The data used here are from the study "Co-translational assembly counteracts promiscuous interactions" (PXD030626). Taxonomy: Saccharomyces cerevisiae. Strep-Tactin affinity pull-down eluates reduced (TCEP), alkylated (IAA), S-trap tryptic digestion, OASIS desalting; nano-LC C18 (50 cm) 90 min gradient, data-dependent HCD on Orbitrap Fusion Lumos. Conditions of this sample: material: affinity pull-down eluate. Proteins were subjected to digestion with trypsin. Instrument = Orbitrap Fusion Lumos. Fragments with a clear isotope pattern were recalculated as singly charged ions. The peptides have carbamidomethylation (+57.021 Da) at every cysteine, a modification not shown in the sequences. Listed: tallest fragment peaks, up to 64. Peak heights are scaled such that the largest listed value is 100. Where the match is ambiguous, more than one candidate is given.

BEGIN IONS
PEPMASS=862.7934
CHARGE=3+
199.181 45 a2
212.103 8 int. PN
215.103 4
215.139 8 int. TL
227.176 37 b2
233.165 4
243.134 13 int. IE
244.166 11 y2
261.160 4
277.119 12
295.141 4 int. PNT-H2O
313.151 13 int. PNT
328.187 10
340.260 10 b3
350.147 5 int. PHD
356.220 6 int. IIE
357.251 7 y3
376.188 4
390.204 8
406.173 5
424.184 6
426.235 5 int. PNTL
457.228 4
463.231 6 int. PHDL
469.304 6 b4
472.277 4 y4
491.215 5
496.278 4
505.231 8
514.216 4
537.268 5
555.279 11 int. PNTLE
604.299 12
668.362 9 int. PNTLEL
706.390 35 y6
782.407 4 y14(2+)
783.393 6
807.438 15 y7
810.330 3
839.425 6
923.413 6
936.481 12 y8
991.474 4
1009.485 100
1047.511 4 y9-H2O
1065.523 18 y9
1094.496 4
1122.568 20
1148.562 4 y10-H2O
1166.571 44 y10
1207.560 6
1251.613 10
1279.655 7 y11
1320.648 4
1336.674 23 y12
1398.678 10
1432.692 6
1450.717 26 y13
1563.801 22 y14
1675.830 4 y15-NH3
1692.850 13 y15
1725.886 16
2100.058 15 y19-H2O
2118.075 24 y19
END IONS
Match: LIIEPNTLELNGLTEETPHDLPK 99%
Formula: C115H188N28O39; Theoretical neutral mass: 2585.3588 Da; Error: -0.2 ppm; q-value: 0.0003; Source protein: Protein STE12 (STE12, P13574); Organism: Saccharomyces cerevisiae